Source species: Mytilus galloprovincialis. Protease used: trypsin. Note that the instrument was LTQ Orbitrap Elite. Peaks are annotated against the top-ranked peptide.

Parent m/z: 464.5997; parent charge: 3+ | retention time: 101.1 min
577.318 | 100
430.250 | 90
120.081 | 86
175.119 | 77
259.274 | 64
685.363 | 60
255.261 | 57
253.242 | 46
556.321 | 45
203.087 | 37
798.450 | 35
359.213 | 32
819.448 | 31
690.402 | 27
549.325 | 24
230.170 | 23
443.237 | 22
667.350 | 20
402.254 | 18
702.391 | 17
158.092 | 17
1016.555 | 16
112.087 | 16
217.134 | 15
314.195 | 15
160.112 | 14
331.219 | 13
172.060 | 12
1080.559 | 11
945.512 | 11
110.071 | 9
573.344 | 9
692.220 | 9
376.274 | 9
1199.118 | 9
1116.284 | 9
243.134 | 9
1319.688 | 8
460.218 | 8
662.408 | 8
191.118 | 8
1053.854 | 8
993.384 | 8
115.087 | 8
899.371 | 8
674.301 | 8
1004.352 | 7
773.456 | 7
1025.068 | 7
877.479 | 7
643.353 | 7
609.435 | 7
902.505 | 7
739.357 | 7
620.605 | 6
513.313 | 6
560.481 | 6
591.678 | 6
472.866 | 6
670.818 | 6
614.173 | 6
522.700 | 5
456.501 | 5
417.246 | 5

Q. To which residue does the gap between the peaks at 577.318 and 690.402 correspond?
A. Peak-to-peak difference 113.084; matches leucine or isoleucine (L/I), residue mass 113.084.

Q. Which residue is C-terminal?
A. Arginine, symbol R.

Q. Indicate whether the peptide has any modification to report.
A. Modified: yes (a TMT 6/10/11-plex tag on the N-terminus).

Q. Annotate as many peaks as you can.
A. b3 577.318, b2 430.250, imm F 120.081, y1 175.119, y5-NH3 685.363, y4-NH3 556.321, y6-NH3 798.450, b1 359.213, b5 819.448, b4 690.402, a3 549.325, cleaved tag 230.170, y3-NH3 443.237, a2 402.254, y5 702.391, y1-NH3 158.092, y8-NH3 1016.555, imm R-NH3 112.087, y2-NH3 314.195, y2 331.219, y7-NH3 945.512, y4 573.344, int. LE 243.134, a4 662.408

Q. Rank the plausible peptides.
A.
* (+229.16)-EAFLELERR (0.99)

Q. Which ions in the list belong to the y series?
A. y1, y2, y4 and y5.

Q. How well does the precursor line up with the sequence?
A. Since the calculated m/z is 464.5997, the error works out to +0.1 ppm.

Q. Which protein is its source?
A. NADH dehydrogenase [ubiquinone] 1 beta subcomplex subunit 11, mitochondrial (MGAL_10B011800, A0A8B6FWT9), residues 128 to 136.